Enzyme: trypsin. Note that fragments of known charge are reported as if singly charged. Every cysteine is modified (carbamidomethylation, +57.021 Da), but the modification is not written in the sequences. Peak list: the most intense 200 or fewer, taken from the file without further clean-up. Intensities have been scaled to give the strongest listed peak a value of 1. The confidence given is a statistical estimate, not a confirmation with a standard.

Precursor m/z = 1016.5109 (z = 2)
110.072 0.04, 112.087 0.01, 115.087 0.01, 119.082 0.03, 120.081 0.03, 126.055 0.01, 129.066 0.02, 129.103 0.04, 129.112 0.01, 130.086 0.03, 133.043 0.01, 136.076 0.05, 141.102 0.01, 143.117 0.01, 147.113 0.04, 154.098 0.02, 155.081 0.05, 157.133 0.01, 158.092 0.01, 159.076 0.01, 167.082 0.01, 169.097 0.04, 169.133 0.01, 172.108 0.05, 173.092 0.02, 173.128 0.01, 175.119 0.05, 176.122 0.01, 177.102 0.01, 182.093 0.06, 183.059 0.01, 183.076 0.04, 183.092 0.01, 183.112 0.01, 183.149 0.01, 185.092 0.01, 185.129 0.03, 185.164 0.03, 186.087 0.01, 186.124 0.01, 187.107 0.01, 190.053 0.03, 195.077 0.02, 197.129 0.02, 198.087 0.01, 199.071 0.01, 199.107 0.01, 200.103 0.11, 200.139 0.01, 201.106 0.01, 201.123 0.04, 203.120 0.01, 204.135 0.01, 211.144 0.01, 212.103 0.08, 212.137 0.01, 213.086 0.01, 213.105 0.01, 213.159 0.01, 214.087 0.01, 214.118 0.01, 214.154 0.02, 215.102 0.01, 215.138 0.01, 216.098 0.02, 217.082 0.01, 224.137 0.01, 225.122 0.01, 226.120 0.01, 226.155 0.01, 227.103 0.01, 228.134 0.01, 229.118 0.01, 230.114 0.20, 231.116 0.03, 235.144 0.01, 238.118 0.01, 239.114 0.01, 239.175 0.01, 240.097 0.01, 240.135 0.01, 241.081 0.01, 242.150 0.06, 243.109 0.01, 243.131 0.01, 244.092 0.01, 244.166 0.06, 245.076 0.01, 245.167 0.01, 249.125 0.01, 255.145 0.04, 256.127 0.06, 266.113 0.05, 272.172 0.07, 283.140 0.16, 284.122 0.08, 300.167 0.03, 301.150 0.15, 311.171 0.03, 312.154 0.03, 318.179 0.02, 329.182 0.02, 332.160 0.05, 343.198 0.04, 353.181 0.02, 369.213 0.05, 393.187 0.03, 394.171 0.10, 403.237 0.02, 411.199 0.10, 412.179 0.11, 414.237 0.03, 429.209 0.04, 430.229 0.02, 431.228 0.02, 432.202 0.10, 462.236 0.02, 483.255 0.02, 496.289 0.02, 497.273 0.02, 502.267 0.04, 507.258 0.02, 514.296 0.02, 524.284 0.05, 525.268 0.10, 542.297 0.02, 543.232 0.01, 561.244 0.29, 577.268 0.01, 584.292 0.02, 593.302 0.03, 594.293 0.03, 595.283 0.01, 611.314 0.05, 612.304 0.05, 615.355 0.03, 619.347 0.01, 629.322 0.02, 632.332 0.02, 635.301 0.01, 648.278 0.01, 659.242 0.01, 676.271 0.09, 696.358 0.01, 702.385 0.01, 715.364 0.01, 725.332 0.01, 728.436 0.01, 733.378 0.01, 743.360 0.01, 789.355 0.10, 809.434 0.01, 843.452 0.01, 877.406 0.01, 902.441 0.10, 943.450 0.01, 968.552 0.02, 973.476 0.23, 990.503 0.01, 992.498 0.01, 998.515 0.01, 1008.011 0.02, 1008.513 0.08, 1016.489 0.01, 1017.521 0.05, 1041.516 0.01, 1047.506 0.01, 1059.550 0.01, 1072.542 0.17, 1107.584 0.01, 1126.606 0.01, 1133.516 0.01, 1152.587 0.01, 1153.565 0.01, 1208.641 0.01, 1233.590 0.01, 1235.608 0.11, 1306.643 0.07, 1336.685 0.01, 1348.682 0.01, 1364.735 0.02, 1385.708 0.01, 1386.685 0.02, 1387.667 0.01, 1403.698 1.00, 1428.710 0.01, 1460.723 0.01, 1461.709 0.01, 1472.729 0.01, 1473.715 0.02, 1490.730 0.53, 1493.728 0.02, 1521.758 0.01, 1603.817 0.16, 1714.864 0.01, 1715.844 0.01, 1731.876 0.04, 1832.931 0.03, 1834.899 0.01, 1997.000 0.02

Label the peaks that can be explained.
175.119 = y1 +R, 272.172 = y2 +P, 432.202 = y3 +C, 561.244 = y4 +E, 676.271 = y5 +D, 789.355 = y6 +L, 902.441 = y7 +L, 973.476 = y8 +A, 1072.542 = y9 +V, 1235.608 = y10 +Y, 1306.643 = y11 +A, 1403.698 = y12 +P, 1490.730 = y13 +S, 1603.817 = y14 +L, 1731.876 = y15 +Q, 1832.931 = y16 +T, 200.103 = b2 +QA, 301.150 = b3 +T, 429.209 = b4 +Q, 542.297 = b5 +L, 629.322 = b6 +S, 1059.550 = b10, 158.092 = y1-NH3, 255.145 = y2-NH3, 543.232 = y4-H2O, 659.242 = y5-NH3, 1472.729 = y13-H2O, 1473.715 = y13-NH3, 182.093 = b2-H2O, 183.076 = b2-NH3, 283.140 = b3-H2O, 284.122 = b3-NH3, 411.199 = b4-H2O, 412.179 = b4-NH3, 524.284 = b5-H2O, 525.268 = b5-NH3, 611.314 = b6-H2O, 612.304 = b6-NH3, 943.450 = b9-NH3, 172.108 = a2, 514.296 = a5, 141.102 = int(PA-CO), 155.081 = int(AT-H2O), 157.133 = int(AL-CO), 167.082 = int(SP-H2O), 169.097 = int(PA), 173.092 = int(AT), 173.128 = int(LS-CO), 183.112 = int(LS-H2O), 185.092 = int(SP), 185.129 = int(AL), 201.123 = int(LS), 212.103 = int(TQ-H2O), 214.154 = int(QL-CO), 217.082 = int(DE-CO), 229.118 = int(LD), 230.114 = int(TQ), 238.118 = int(SPA-H2O), 242.150 = int(QL), 245.076 = int(DE), 256.127 = int(SPA), 311.171 = int(QLS-H2O), 329.182 = int(QLS), 332.160 = int(PAY), 343.198 = int(TQL), 369.213 = int(LSPA), 414.237 = int(ATQL), 430.229 = int(TQLS), 431.228 = int(PAYV), 502.267 = int(PAYVA), 112.087 = immonium R-NH3, 129.112 = immonium R, 133.043 = immonium C(cam), 136.076 = immonium Y, 176.122 = y1 isotope, 201.106 = b2 isotope, 213.105 = int(TQ-H2O) isotope, 231.116 = int(TQ) isotope

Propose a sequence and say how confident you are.
QATQLSPAYVALLDECPR
Estimated probability: 99%